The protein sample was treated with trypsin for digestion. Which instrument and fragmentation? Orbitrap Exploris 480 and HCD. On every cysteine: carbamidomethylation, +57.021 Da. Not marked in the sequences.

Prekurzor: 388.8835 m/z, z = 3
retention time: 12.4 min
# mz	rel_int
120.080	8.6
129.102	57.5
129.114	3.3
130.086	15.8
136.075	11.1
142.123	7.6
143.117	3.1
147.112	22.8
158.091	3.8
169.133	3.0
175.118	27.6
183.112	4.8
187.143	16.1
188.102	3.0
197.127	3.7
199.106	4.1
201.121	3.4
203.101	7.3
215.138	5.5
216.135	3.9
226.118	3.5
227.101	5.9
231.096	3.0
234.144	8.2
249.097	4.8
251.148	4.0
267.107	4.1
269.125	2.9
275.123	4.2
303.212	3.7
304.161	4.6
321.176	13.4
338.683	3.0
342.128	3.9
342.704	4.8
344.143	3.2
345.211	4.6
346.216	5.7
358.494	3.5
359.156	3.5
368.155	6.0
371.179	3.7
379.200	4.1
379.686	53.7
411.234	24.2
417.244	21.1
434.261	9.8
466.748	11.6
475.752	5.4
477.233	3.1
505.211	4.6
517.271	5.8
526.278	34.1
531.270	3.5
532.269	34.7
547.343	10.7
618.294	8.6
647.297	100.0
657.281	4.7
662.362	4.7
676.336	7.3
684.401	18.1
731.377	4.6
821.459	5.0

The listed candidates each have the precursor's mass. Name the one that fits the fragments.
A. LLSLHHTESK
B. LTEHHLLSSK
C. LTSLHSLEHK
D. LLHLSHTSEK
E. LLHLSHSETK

Option B. Matched b and y ions per candidate: 3 for A, 14 for B, 4 for C, 2 for D and 2 for E.

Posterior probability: 0.99
Fragment assignments:
147.112 → y1
234.144 → y2
321.176 → y3
434.261 → y4
547.343 → y5
684.401 → y6
342.704 → y6(2+)
821.459 → y7
411.234 → y7(2+)
475.752 → y8(2+)
526.278 → y9(2+)
215.138 → b2
618.294 → b5
731.377 → b6
129.102 → y1-H2O
130.086 → y1-NH3
216.135 → y2-H2O
466.748 → y8-H2O(2+)
517.271 → y9-H2O(2+)
197.127 → b2-H2O
187.143 → a2
368.155 → int(TEH)
505.211 → int(TEHH)